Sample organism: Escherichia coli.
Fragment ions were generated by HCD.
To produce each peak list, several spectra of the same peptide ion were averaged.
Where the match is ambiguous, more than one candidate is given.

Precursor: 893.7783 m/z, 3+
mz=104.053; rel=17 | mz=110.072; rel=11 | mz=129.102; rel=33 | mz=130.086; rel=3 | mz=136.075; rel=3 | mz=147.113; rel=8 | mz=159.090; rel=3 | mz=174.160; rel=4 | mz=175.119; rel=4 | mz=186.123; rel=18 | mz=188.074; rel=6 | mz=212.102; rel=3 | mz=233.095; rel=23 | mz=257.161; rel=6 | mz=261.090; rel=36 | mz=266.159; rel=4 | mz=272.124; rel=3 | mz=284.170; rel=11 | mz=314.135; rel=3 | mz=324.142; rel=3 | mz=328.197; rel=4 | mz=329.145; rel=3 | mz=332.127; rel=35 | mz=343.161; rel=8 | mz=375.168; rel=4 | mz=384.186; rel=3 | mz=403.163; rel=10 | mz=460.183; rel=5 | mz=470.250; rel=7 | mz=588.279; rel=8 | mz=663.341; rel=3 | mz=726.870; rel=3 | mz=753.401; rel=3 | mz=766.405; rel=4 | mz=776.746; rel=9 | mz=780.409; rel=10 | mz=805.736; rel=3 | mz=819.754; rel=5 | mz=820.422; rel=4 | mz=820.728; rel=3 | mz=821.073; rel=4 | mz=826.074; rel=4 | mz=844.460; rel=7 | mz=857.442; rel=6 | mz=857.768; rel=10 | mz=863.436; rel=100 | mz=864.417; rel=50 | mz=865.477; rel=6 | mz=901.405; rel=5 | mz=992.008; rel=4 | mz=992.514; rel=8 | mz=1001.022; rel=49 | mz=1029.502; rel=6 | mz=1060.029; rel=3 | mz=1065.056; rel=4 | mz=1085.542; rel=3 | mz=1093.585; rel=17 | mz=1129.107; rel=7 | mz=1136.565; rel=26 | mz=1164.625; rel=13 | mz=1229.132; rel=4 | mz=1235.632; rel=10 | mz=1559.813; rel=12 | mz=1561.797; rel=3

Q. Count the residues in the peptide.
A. 24 amino acid residues.

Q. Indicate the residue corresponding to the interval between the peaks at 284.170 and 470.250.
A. The difference is 186.080, which corresponds to tryptophan (W), residue mass 186.079.

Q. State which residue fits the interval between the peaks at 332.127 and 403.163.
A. Gap 71.036: alanine (A), residue mass 71.037.

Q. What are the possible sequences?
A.
- MEAAGKPTDKPNLVCGPVQIC[Carbamidomethyl]WHK [99%]

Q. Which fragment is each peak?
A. Imm-M 104.05; Imm-H 110.07; y1-H2O 129.10; y1-NH3 130.09; y1 147.11; Imm-W 159.09; a2 233.10; internal AGK 257.16; b2 261.09; y2-H2O 266.16; internal EAA 272.12; y2 284.17; internal PTD 314.14; internal AAGK 328.20; internal EAAG 329.15; b3 332.13; a4 375.17; b4 403.16; b5 460.18; y3 470.25; b6 588.28; b14^2 726.87; b9 901.41; b10 1029.50

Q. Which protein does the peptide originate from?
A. Glutamate decarboxylase alpha (gadA, P69908), residues 145 to 168 (not unique: other genes encoding it, 1).